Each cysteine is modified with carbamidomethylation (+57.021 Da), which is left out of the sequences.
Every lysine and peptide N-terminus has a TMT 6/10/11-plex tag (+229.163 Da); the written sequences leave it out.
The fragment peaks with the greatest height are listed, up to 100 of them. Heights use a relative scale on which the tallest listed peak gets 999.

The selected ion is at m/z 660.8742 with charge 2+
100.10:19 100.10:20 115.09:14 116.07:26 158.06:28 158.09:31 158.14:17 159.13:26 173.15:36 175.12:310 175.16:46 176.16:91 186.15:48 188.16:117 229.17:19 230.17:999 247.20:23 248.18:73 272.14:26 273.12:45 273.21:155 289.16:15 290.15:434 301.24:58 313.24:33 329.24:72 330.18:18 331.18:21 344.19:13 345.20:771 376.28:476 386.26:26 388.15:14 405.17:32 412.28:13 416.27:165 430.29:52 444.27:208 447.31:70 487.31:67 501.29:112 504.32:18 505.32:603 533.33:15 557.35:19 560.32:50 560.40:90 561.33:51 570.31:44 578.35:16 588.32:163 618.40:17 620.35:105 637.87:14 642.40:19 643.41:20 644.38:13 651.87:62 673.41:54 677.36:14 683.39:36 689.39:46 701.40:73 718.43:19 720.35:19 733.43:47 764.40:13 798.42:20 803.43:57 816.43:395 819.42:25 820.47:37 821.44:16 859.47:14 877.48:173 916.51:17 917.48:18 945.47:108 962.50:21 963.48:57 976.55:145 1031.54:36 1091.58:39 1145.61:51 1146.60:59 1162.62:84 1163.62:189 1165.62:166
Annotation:
ion	m/z
y(1) +K	376.28
y(2) +E	505.32
y(3) +D	620.35
y(4) +L	733.43
y(5) +S	820.47
y(6) +G	877.48
y(7) +V	976.55
b(1) +D	345.20
b(2) +V	444.27
b(3) +G	501.29
b(4) +S	588.32
b(5) +L	701.40
b(6) +D	816.43
b(7) +E	945.47
y(2)-H2O	487.31
y(5)-NH3	803.43
y(6)-H2O	859.47
b(4)-H2O	570.31
b(5)-H2O	683.39
b(6)-H2O	798.42
a(2)	416.27
a(4)	560.32
a(5)	673.41
a(7)	917.48
p-H2O++	651.87
whole tag	230.17
Possible peptides:
- DVGSLDEK | confident, 99%
Mods: only the fixed ones; Calculated monoisotopic mass: 1319.7338 Da; Mass error: +0.0 ppm; Backbone bonds with an ion: 7 of 7; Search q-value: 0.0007; Protein's organism: Mus musculus; Measured neutral mass: 1319.734 Da

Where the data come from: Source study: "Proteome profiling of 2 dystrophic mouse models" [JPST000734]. In terms of species, the sample is from Mus musculus. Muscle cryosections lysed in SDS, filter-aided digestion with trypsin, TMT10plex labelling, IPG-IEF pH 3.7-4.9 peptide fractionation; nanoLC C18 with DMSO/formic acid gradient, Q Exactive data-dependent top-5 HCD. The sample: strain: C57BL/6 background; material: tibialis anterior muscle; health: mixed: healthy and Duchenne muscular dystrophy models; time: 16 weeks of age; multiplexed genotypes: wild type, mdx, mdx52 (3 mice each); fraction: IEF fraction 17. Enzymatic digestion was performed using trypsin. The spectra come from Q Exactive, and fragmentation was by HCD.